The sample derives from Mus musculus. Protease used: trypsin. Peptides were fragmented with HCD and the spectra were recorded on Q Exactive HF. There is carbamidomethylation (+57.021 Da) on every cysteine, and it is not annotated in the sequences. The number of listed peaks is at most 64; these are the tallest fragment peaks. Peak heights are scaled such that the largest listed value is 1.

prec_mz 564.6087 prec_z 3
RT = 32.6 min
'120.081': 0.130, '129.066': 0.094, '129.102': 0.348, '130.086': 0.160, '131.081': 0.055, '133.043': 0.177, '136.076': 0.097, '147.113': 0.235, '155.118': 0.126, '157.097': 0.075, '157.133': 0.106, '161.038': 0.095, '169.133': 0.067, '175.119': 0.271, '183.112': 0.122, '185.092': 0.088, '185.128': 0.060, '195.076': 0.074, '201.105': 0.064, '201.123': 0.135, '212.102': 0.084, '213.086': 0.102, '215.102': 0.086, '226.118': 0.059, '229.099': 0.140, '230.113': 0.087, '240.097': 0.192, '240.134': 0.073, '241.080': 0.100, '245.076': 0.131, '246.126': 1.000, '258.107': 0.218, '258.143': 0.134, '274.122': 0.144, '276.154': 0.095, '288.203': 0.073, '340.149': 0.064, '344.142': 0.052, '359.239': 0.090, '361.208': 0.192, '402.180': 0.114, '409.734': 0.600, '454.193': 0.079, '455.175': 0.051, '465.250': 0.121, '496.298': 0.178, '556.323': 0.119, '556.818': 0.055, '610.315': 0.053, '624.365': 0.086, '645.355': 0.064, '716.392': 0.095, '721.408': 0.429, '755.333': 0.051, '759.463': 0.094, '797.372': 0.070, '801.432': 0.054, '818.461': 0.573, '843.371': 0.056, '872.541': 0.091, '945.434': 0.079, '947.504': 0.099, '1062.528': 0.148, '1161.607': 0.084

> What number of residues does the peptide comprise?
Peptide length = 14 residues.

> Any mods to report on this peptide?
No modifications to list.

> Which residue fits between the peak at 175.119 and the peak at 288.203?
That is a gap of 113.084, so it matches leucine or isoleucine (L/I) (residue mass 113.084).

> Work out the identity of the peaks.
* 133.043 = a(1)
* 157.133 = int(AL-CO)
* 175.119 = y(1)
* 185.128 = int(AL)
* 215.102 = int(VD)
* 226.118 = int(PQ)
* 230.113 = int(QE-CO)
* 240.097 = int(QE-H2O)
* 245.076 = int(DE)
* 246.126 = a(2)
* 258.107 = int(QE)
* 274.122 = b(2)
* 288.203 = y(2)
* 344.142 = int(EVD)
* 359.239 = y(3)
* 361.208 = y(6)^2
* 402.180 = b(3)
* 409.734 = y(7)^2
* 465.250 = y(8)-H2O^2
* 496.298 = y(4)
* 721.408 = y(6)
* 801.432 = y(7)-NH3
* 818.461 = y(7)
* 947.504 = y(8)
* 1062.528 = y(9)
* 1161.607 = y(10)

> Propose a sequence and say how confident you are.
CLQEVDEPPQHALR
Probability correct: 0.99

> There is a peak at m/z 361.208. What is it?
m/z 361.208 corresponds to y(6)^2, i.e. the last 6 residues (PQHALR), charge 2+.